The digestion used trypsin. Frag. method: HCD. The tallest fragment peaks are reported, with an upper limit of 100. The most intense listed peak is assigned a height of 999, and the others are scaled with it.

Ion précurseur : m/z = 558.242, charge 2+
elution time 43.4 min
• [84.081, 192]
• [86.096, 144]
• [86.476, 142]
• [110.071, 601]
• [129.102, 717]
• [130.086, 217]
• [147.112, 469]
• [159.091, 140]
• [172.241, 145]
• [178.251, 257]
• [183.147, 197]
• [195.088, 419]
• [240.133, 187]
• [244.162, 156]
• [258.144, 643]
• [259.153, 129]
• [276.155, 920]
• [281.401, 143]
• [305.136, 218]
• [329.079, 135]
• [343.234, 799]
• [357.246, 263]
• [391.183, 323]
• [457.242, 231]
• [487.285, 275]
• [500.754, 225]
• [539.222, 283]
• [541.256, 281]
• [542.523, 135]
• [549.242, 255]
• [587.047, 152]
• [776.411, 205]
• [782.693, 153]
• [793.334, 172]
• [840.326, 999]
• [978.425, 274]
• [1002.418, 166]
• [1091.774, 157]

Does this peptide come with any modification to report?
Yes, the peptide has deamidation on N7.

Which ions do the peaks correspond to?
* 84.081 = immonium K-NH3
* 110.071 = immonium H
* 129.102 = y1-H2O
* 130.086 = y1-NH3
* 147.112 = y1
* 159.091 = immonium W
* 195.088 = b2
* 258.144 = y2-H2O
* 276.155 = y2
* 305.136 = b3-H2O
* 391.183 = y3
* 539.222 = b5
* 549.242 = precursor-H2O²⁺
* 793.334 = y6
* 840.326 = b7
* 978.425 = y8

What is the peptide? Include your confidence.
HGQSEWN(deam)EK
Certainty: 0.99

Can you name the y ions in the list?
y1, y2, y3, y6 and y8.